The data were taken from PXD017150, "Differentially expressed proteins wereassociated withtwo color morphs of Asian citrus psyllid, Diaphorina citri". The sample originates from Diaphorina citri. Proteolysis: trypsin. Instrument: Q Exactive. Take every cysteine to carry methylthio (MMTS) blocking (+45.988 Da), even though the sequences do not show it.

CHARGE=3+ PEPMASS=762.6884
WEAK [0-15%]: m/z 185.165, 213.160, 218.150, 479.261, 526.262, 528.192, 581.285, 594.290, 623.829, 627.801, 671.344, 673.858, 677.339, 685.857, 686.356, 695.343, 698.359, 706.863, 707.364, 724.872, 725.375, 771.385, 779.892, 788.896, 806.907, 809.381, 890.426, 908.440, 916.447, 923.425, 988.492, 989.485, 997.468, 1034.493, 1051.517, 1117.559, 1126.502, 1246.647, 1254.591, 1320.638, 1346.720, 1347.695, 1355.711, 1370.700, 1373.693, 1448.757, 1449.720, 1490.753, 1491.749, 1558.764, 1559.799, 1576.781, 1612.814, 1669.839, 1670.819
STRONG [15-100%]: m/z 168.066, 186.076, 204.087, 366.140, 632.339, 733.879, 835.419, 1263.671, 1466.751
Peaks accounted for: nothing assigned
Candidate: unidentified
Observed mass: 2285.043 Da